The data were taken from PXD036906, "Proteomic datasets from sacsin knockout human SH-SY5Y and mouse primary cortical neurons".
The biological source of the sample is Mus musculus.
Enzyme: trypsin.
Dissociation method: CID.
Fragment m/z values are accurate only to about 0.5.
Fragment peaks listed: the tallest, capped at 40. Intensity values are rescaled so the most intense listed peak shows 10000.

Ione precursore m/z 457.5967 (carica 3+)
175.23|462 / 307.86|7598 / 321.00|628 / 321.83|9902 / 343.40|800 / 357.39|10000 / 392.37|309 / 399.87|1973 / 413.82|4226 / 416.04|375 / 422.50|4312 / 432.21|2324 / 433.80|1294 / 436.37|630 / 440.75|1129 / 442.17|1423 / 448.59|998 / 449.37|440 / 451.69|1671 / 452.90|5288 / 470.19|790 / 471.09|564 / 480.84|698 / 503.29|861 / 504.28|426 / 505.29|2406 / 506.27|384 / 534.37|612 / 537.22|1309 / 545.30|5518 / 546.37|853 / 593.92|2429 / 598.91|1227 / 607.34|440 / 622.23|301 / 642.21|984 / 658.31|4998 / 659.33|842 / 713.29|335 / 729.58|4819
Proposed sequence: [+229.1629]-QFHAILQER, very high, 99%
PTMs: a TMT 6/10/11-plex tag on the N-terminus; Calculated monoisotopic mass: 1369.7669 Da; Matched intensity: 62%; Bond coverage: 7 of 8; From protein: Putative ATP-dependent RNA helicase DHX57 (Dhx57, Q6P5D3); Position in protein: 534-542; Species: Mus musculus; Stretches of unproven order: Q1-F2
Ions assigned: 357.39 [b4^2]; 321.83 [b3^2]; 545.30 [y4]; 658.31 [y5]; 729.58 [y6]; 413.82 [b5^2]; 505.29 [b2]; 432.21 [y3]; 451.69 [precursor-H2O^3]; 433.80 [y7^2]; 598.91 [b8^2]; 642.21 [b3]; 546.37 [y4 isotope]; 659.33 [y5 isotope]; 470.19 [b6^2]; 534.37 [b7^2]; 175.23 [y1]; 506.27 [b2 isotope]; 713.29 [b4]